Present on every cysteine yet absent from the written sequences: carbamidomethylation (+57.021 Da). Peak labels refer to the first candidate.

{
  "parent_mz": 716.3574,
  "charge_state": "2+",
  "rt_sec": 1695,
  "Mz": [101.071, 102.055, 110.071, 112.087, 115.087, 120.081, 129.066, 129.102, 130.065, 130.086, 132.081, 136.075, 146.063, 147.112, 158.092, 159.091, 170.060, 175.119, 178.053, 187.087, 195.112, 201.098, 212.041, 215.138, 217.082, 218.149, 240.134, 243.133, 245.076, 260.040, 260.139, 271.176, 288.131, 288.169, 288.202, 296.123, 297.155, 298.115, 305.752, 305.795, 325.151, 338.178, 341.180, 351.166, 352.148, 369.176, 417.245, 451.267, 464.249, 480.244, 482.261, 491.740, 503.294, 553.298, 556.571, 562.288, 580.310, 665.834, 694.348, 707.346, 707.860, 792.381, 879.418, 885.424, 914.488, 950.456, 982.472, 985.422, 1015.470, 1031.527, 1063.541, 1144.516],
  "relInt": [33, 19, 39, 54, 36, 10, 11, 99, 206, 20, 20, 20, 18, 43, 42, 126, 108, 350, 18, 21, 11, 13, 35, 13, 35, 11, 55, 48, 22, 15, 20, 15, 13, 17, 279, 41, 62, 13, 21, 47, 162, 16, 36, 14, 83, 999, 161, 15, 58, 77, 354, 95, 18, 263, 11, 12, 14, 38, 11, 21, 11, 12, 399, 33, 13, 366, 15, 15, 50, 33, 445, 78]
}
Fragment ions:
- 101.071: imm(Q)
- 102.055: imm(E)
- 112.087: imm(R-NH3)
- 158.092: y1-NH3
- 175.119: y1
- 215.138: internal-EL-CO
- 240.134: b2
- 243.133: internal-EL
- 341.180: a3
- 351.166: b3-H2O
- 352.148: b3-NH3
- 369.176: b3
- 464.249: b4-H2O
- 482.261: b4
- 553.298: b5
- 707.346: parent-H2O 2+
- 792.381: y8
- 879.418: y9
- 885.424: b9
- 950.456: y10
- 1063.541: y11
Putative peptide: [Gln->pyro-Glu]-QKELASSASSSTPR, probability 0.50; else [Gln->pyro-Glu]-QKELSASASSSTPR, probability 0.25
Observed mass: 1430.700 Da

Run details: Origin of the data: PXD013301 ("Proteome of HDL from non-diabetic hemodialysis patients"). Sample species: Homo sapiens. Conditions of this sample: material: HDL from plasma; clinical group: healthy control (potential kidney donor). Protein cleavage by trypsin. The instrument used was Q Exactive.